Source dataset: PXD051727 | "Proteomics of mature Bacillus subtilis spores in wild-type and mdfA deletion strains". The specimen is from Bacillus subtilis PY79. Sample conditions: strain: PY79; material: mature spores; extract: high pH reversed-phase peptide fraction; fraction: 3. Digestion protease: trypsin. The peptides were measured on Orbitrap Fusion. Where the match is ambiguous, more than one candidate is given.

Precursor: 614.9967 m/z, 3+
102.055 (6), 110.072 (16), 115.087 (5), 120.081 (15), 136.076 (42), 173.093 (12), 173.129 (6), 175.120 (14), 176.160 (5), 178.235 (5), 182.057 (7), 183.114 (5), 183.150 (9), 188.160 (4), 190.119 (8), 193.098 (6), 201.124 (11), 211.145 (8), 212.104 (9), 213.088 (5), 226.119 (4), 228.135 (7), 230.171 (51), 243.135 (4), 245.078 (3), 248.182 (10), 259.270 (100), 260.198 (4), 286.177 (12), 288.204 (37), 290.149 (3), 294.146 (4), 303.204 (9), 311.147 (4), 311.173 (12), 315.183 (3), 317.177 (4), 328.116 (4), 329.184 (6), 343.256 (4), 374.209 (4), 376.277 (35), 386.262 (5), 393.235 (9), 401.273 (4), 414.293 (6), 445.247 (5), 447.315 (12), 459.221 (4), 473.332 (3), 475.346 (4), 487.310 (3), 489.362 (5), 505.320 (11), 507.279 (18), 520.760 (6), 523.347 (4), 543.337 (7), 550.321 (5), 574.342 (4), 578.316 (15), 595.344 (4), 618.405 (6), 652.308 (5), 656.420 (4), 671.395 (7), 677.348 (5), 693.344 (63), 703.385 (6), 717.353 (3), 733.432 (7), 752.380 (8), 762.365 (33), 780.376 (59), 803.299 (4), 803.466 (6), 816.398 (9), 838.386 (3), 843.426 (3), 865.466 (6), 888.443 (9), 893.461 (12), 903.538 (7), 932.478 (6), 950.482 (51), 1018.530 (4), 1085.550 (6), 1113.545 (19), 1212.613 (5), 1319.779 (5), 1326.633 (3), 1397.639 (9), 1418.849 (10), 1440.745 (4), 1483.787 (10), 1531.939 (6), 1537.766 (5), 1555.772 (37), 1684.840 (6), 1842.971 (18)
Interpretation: no confident match
Precursor neutral mass: 1841.968 Da